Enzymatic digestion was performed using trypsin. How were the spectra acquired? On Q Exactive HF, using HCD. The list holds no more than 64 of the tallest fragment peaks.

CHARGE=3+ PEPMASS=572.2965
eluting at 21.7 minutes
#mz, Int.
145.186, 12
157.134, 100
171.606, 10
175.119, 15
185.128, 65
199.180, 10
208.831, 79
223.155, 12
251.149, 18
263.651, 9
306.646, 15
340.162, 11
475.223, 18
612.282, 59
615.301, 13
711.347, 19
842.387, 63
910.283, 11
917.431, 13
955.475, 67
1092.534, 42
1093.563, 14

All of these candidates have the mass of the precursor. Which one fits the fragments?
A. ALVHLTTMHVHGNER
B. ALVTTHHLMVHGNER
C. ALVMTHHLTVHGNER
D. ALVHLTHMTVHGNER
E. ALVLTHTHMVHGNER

Final answer: B, ALVTTHHLMVHGNER. A count of matched b and y ions gives 6 for A, 10 for B, 6 for C, 6 for D and 7 for E.

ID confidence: 0.99
Interpreted peaks:
- 157.13: a(2)
- 175.12: y(1)
- 185.13: b(2)
- 223.16: HL-CO internal
- 251.15: HL internal
- 306.65: y(5)²⁺
- 340.16: TTH internal
- 475.22: y(4)
- 612.28: y(5)
- 615.30: y(10)²⁺
- 711.35: y(6)
- 842.39: y(7)
- 955.48: y(8)
- 1092.53: y(9)